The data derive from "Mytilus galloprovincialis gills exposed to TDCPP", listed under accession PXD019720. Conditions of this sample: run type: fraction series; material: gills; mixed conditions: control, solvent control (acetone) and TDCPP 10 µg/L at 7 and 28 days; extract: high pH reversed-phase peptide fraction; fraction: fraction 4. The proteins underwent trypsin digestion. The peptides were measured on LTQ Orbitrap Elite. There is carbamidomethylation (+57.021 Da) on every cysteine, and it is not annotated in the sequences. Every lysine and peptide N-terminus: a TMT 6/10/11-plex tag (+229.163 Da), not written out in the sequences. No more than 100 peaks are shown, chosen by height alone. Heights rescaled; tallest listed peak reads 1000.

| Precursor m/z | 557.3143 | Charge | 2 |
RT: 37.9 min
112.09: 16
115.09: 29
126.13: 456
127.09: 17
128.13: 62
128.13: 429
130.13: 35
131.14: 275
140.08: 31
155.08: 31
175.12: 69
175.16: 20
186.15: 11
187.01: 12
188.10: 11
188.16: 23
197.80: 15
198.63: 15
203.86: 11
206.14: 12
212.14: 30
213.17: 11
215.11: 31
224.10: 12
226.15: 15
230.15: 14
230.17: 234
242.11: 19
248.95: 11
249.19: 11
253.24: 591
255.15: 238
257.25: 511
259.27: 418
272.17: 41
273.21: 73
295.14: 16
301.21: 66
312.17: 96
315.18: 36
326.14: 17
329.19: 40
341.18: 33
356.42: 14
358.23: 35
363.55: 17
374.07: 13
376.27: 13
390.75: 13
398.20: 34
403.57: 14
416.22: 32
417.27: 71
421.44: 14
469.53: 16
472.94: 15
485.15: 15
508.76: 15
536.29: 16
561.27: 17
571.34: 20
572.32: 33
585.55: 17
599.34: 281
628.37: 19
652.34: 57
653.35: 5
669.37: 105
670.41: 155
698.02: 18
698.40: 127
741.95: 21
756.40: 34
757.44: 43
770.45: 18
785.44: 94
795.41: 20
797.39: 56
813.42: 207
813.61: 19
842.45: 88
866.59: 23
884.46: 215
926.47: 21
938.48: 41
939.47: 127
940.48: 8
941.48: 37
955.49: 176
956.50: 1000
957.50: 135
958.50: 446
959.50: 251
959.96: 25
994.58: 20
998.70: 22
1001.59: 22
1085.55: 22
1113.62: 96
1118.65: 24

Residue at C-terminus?
Arginine, R.

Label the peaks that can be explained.
175.12: y(1)+, 272.17: y(2)+, 329.19: y(3)+, 416.22: y(4)+, 572.32: y(6)+, 669.37: y(7)+, 756.40: y(8)+, 813.42: y(9)+, 301.21: b(1)+, 358.23: b(2)+, 599.34: b(5)+, 698.40: b(6)+, 785.44: b(7)+, 842.45: b(8)+, 255.15: y(2)-NH3+, 312.17: y(3)-NH3+, 652.34: y(7)-NH3+, 795.41: y(9)-H2O+, 398.20: y(9)-H2O++, 273.21: a(1)+, 417.27: a(3)+, 571.34: a(5)+, 670.41: a(6)+, 757.44: a(7)+, 1113.62: precursor+, 224.10: int(GSP-H2O), 242.11: int(GSP), 341.18: int(SPGV), 112.09: imm(R-NH3), 230.17: cleaved tag, 126.13: reporter, 128.13: reporter, 128.13: reporter, 130.13: reporter, 131.14: reporter, 653.35: y(7)-NH3+ iso1

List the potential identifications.
AGSPGVSGPR
Reliability: 99%